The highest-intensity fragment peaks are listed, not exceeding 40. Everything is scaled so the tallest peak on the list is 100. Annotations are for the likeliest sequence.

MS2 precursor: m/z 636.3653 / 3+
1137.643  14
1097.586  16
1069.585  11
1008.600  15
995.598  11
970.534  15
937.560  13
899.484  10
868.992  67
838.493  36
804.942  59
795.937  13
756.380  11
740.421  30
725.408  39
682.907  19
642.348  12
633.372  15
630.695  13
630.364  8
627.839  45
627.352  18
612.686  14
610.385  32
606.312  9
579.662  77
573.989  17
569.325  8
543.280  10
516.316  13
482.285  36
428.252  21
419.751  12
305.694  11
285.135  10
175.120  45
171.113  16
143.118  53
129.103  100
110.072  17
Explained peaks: y1 +R = 175.120 | y4 +GLH = 482.285 | y5 +K = 610.385 | y5++ = 305.694 | y6 +D = 725.408 | y7 +L = 838.493 | y7++ = 419.751 | y8 +V = 937.560 | y9 +A = 1008.600 | y10 +E = 1137.643 | y10++ = 569.325 | y11++ +K = 633.372 | y12++ +V = 682.907 | y13++ +D = 740.421 | y14++ +E = 804.942 | y15++ +K = 868.992 | y15+++ = 579.662 | y16+++ +V = 612.686 | b2 +AV = 171.113 | b4 +KE = 428.252 | b5 +D = 543.280 | b6 +V = 642.348 | b8 +KE = 899.484 | b9 +A = 970.534 | b10 +V = 1069.585 | y14-H2O++ = 795.937 | a2 = 143.118 | prec-H2O+++ = 630.364 | prec-NH3+++ = 630.695 | immonium H = 110.072
First choice: AVKEDVKEAVLDKGLHR
Confidence in the match: very high, 99%
Competing matches: nothing close
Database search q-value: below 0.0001
Source protein: Large ribosomal subunit protein uL18 (rpl18, Q6LXD4)
Position in protein: 93-109
Protein's organism: Methanococcus maripaludis
Observed mass: 1906.074 Da
Order not fixed by the main ion series: G14-H16

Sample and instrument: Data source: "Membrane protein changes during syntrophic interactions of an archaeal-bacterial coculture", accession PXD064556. Species in the dataset: Nitratidesulfovibrio vulgaris str. Hildenborough and Methanococcus maripaludis S2. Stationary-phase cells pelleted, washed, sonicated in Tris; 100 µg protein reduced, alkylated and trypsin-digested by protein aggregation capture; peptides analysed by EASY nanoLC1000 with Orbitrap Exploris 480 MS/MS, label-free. The sample was digested using trypsin. Fragmentation by HCD; spectra measured on Orbitrap Exploris 480.